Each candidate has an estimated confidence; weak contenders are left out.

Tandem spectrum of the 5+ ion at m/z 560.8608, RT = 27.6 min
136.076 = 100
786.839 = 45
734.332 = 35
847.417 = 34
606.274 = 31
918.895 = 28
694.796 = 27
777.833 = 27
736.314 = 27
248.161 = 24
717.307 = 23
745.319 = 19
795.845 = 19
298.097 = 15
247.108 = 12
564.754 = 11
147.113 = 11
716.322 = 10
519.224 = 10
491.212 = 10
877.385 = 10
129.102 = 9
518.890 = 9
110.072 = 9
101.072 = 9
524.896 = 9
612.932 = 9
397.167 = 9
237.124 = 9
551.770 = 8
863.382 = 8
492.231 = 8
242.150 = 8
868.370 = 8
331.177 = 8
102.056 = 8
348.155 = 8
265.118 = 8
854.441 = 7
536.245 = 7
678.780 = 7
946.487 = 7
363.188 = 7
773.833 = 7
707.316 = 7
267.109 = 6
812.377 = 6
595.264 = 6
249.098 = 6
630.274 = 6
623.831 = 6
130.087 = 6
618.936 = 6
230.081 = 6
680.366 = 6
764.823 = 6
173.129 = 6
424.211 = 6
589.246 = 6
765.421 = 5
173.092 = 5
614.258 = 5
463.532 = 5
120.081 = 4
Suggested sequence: C(+57.02)HVTDHIHAGMETTYTVLQNEDTK
Probability: 0.99
Modifications: carbamidomethylation on C1
Chemical formula: C117H182N34O42S2
Calculated monoisotopic mass: 2799.2592 Da
Mass error: +3.0 ppm
Intensity explained: 75%
Protein match: Ceruloplasmin (CP, P00450)
Measured neutral mass: 2799.268 Da
Order not fixed by the main ion series: C1-H2, T4-I7, H8-A9, Y15-T16
Peaks accounted for: immonium Q 101.072, immonium E 102.056, immonium H 110.072, y1-H2O 129.102, y1-NH3 130.087, immonium Y 136.076, y1 147.113, y3-H2O^2+ 173.092, internal TY-CO 237.124, internal LQ 242.150, internal TY-H2O 247.108, y2 248.161, internal TY 265.118, b2 298.097, y3 363.188, b3 397.167, y7^2+ 424.211, b12^3+ 463.532, y4 492.231, b9^2+ 536.245, b10^2+ 564.754, y5-NH3 589.246, y5 606.274, b16^3+ 618.936, b11^2+ 630.274, b12^2+ 694.796, y6-H2O 716.322, y6-NH3 717.307, y6 734.332, b13-H2O^2+ 736.314, b13^2+ 745.319, b14-H2O^2+ 786.839, b14^2+ 795.845, y7 847.417, b7 863.382, b15-H2O^2+ 868.370, b16-H2O^2+ 918.895, y8 946.487

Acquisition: Taxonomy: Homo sapiens. The sample: material: blood plasma. The spectra were recorded with HCD fragmentation.